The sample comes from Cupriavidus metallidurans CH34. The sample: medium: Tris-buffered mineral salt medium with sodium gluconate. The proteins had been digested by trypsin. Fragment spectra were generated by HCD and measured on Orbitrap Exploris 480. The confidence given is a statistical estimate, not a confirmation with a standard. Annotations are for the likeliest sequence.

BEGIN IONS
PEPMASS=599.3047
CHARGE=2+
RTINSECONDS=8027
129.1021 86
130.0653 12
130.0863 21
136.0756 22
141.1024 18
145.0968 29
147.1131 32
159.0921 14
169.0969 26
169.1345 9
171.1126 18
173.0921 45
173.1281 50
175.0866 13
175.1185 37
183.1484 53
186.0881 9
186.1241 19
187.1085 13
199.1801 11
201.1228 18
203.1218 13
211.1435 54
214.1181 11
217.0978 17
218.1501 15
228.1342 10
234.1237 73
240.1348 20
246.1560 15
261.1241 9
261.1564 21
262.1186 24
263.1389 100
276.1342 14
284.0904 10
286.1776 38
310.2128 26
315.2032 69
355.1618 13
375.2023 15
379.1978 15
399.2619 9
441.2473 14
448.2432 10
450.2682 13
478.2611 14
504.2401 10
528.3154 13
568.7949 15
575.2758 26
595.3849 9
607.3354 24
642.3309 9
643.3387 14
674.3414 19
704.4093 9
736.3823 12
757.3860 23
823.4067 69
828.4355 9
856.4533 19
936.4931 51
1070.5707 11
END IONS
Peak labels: 175.12: y1, 607.34: y4, 736.38: y5, 823.41: y6, 936.49: y7, 262.12: b2, 375.20: b3, 234.12: a2, 159.09: imm(W)
Likeliest peptide: NFLSEWFVR, very high, 99%
Mods: none; Molecular formula: C58H80N14O14; Theoretical neutral mass: 1196.5978 Da; Precursor mass error: -2.5 ppm; Share of listed intensity explained: 21%; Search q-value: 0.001; Protein match: HAD-superfamily hydrolase, subfamily IA (Rmet_0110, Q1LS80); Location: 75-83; Protein's organism: Cupriavidus metallidurans; Stretches of unproven order: N1-F2, W6-V8